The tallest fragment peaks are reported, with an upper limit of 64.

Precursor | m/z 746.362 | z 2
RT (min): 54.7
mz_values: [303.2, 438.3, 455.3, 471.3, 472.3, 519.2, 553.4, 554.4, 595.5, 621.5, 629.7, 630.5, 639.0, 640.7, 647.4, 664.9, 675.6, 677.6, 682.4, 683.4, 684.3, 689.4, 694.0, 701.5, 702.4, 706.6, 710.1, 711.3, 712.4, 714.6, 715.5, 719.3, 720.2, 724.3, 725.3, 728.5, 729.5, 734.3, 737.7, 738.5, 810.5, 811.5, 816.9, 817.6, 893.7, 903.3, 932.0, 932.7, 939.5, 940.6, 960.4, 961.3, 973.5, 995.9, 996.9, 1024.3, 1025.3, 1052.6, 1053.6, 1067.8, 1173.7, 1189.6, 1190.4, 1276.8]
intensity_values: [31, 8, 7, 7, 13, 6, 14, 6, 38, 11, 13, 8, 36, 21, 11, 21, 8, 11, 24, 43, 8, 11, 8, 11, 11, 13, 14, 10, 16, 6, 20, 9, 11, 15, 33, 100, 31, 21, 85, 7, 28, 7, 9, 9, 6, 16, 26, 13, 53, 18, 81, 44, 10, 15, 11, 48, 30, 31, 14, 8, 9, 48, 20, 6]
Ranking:
1) NTSHIEYQTDKR, high, 99%
Mods: none; Molecular formula: C62H98N20O23; Monoisotopic mass: 1490.7114 Da; Cleavages seen: 8 of 11; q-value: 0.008; Protein match: Elongation factor Tu (tuf, A6QEK0); Protein positions: 64-75; Species: Staphylococcus aureus; Observed mass: 1490.709 Da
Explained peaks:
737.7 → parent-H2O++
939.5 → y(7)+
1189.6 → y(9)+ or b(10)+
595.5 → y(9)++ or b(10)++
639.0 → y(10)++
303.2 → y(2)+
1052.6 → y(8)+
810.5 → y(6)+
682.4 → b(6)+
940.6 → y(7)+ M+1
553.4 → b(5)+
1053.6 → y(8)+ M+1
689.4 → y(11)++
647.4 → y(5)+
973.5 → b(8)+
811.5 → y(6)+ M+1
1276.8 → y(10)+
519.2 → y(4)+
554.4 → b(5)+ M+1

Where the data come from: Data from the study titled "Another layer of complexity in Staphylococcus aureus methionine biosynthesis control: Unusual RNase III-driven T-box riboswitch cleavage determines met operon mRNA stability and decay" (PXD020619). The sample analysed here came from Staphylococcus aureus subsp. aureus str. Newman. Peptides were generated by digestion with trypsin. Fragmentation technique: CID. Fragment m/z values are accurate only to about 0.5.